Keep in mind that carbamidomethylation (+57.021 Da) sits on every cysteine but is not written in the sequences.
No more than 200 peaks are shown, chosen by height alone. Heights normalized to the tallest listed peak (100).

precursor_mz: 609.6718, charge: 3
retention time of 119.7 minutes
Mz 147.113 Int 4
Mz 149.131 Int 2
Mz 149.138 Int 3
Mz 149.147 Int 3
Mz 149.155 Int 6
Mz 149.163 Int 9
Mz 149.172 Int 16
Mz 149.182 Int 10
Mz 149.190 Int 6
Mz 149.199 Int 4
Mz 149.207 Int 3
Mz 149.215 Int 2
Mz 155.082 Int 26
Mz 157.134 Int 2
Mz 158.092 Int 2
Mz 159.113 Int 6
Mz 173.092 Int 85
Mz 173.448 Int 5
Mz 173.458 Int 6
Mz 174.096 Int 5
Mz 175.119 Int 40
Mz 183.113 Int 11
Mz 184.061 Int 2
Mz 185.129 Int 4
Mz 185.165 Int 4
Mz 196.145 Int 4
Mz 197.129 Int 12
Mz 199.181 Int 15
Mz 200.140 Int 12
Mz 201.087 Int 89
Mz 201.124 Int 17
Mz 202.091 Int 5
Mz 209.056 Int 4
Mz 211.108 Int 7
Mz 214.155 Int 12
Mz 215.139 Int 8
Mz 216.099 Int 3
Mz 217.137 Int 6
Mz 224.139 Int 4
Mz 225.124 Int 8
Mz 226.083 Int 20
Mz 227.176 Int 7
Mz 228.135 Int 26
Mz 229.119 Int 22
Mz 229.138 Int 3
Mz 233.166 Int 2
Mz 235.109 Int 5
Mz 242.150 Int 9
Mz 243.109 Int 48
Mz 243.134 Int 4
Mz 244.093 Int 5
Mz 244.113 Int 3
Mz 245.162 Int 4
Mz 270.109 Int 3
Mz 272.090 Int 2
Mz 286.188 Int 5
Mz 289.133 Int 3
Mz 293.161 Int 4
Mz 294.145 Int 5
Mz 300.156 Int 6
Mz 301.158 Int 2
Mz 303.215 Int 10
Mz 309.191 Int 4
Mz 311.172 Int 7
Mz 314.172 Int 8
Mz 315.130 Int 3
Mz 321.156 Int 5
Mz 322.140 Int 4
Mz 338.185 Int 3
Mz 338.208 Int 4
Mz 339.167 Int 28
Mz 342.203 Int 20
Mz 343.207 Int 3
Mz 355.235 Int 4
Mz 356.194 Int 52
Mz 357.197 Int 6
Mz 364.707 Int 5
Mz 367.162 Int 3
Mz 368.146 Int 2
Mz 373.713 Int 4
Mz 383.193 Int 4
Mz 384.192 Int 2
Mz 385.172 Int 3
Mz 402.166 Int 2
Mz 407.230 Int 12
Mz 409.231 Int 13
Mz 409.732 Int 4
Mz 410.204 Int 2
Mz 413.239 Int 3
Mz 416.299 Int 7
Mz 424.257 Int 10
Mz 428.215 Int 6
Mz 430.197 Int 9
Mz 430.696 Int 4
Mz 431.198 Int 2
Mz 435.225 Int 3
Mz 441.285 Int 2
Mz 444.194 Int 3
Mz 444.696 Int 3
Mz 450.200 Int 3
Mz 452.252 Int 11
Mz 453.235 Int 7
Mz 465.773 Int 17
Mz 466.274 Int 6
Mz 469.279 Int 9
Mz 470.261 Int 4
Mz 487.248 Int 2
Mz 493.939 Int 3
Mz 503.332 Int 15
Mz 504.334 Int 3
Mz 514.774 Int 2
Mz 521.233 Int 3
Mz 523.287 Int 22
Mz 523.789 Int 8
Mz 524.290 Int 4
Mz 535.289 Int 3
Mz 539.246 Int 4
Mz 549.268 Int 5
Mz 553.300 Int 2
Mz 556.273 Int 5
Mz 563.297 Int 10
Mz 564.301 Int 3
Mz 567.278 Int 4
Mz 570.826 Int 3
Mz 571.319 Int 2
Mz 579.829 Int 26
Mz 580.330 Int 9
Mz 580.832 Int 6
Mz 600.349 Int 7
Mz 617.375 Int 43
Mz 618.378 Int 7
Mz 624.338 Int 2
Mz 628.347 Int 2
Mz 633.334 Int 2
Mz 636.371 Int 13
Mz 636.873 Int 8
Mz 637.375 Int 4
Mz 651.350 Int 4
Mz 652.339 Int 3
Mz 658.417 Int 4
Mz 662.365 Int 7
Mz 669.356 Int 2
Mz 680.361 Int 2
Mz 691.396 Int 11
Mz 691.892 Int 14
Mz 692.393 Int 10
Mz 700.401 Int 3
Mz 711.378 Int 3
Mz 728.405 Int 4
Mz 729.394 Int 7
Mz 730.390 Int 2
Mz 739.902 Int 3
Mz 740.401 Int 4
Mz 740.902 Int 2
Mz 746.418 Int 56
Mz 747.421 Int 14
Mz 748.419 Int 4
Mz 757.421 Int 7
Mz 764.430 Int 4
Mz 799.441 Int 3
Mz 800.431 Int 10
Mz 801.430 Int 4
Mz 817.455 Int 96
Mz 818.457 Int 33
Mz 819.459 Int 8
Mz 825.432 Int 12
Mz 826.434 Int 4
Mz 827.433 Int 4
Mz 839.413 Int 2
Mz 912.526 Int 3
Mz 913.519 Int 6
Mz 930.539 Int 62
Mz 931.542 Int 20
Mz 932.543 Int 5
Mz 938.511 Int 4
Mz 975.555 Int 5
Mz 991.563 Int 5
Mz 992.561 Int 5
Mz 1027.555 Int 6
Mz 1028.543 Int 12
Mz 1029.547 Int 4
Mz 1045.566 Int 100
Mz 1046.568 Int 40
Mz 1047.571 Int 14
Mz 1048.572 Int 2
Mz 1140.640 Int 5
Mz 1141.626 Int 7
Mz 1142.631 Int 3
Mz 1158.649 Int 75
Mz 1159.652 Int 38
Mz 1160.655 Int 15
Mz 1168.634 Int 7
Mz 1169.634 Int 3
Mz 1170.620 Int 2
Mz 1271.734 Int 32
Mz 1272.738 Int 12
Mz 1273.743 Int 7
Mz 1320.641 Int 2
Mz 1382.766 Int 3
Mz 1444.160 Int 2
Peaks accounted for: int LA-CO (157.134); y1-NH3 (158.092); a2 (173.092); a2 13C (174.096); y1 (175.119); int SI-H2O (183.113); int LA (185.129); int LL-CO (199.181); y3-NH3^2+ (200.140); b2 (201.087); int SI (201.124); b2 13C (202.091); int QL-CO (214.155); int EL-CO (215.139); int EN-CO (216.099); int EL-H2O (225.124); int EN-H2O (226.083); int LL (227.176); int LN (228.135); int LD (229.119); int LN 13C (229.138); int QL (242.150); int NQ (243.109); int EL (243.134); int EN (244.093); int NQ 13C (244.113); y2-NH3 (286.188); int DLA (300.156); int DLA 13C (301.158); y2 (303.215); y5^2+ (309.191); b3 (314.172); int AEN (315.130); int LLD (342.203); int LLD 13C (343.207); int QLL (355.235); int LNQ (356.194); int LNQ 13C (357.197); y6-H2O^2+ (364.707); y6^2+ (373.713); y7^2+ (409.231); y7^2+ 13C (409.732); b4-H2O (410.204); int LDLA (413.239); y3 (416.299); b4 (428.215); y8^2+ (465.773); y8^2+ 13C (466.274); int LNQL (469.279); int QLLD (470.261); y4 (503.332); y4 13C (504.334); y9-NH3^2+ (514.774); y9^2+ (523.287); y9^2+ 13C (523.789); y9^2+ 13C2 (524.290); b5-NH3 (539.246); b5 (556.273); y10-H2O^2+ (570.826); y10-NH3^2+ (571.319); y10^2+ (579.829); y10^2+ 13C (580.330); y10^2+ 13C2 (580.832); y5-NH3 (600.349); y5 (617.375); y5 13C (618.378); y11^2+ (636.371); y11^2+ 13C (636.873); y11^2+ 13C2 (637.375); b6-H2O (651.350); b6 (669.356); y12-H2O^2+ (691.396); y12-NH3^2+ (691.892); y12-NH3^2+ 13C (692.393); y12^2+ (700.401); y6-H2O (728.405); y6-NH3 (729.394); y6 (746.418); y6 13C (747.421); y6 13C2 (748.419); y13^2+ (757.421); b7-H2O (764.430); y7-H2O (799.441); y7-NH3 (800.431); y7-NH3 13C (801.430); y7 (817.455); y7 13C (818.457); y7 13C2 (819.459); y8-H2O (912.526); y8-NH3 (913.519); y8 (930.539); y8 13C (931.542); y8 13C2 (932.543); y9-H2O (1027.555); y9-NH3 (1028.543); y9-NH3 13C (1029.547); y9 (1045.566); y9 13C (1046.568); y9 13C2 (1047.571); y9 13C3 (1048.572); y10-H2O (1140.640); y10-NH3 (1141.626); y10-NH3 13C (1142.631); y10 (1158.649); y10 13C (1159.652); y10 13C2 (1160.655); y11 (1271.734); y11 13C (1272.738); y11 13C2 (1273.743); y12-NH3 (1382.766)
Proposed sequence: AELNQLLDLAENSIKR
Match confidence: moderate, 80%
Other candidates: AELNQLLDLAENSIRK [very weak, 20%]
More than one peptide fits the precursor and some of the fragments.
Measured neutral mass: 1825.994 Da

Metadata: The sample under study is from Fusobacterium nucleatum subsp. nucleatum ATCC 23726. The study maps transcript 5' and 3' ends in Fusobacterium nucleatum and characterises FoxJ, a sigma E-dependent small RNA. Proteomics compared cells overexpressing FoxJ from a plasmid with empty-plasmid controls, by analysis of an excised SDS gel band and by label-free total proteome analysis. Sample conditions: strain: ATCC 23726; material: cells; genome: NZ_CP028109.1. The protease used was trypsin. The instrument was Orbitrap Fusion, and the fragmentation method was HCD.